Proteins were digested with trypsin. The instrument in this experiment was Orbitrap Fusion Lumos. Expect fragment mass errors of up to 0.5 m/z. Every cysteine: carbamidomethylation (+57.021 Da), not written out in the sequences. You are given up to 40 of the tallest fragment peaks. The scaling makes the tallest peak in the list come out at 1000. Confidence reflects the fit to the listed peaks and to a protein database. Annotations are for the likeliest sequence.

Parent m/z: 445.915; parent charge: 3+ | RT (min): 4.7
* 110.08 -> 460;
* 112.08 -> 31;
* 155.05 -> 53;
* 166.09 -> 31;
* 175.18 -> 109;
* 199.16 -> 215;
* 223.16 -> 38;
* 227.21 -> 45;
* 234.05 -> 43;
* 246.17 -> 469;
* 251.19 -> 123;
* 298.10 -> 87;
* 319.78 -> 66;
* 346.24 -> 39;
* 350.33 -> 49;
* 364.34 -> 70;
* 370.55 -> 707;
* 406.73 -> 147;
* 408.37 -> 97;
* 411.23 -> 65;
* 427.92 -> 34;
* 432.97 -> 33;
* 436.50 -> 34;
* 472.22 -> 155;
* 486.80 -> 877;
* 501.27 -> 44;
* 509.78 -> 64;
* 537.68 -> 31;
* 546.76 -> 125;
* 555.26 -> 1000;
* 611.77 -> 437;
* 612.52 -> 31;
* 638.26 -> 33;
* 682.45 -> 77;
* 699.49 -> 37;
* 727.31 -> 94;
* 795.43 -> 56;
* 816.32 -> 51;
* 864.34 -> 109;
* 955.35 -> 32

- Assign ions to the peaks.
  110.08 = Imm-H, 175.18 = y1, 199.16 = a2, 227.21 = b2, 246.17 = y2, 350.33 = y6++, 364.34 = b3, 370.55 = y9+++, 406.73 = y7++, 408.37 = y10+++, 432.97 = b7++, 472.22 = y4, 486.80 = y8++, 546.76 = y9-NH3++ or y9-H2O++, 555.26 = y9++, 611.77 = y10++, 682.45 = y6-NH3, 699.49 = y6, 795.43 = y7-NH3

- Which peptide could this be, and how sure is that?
  #1 ILHCLARPEAR (confidence 99%)

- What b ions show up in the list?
  b2, b3 and b7.

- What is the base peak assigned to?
  m/z 555.26 = y9++; the last 9 residues (HCLARPEAR), charge 2+.

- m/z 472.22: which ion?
  m/z 472.22 is due to y4, that is, the last 4 residues (PEAR), charge 1+.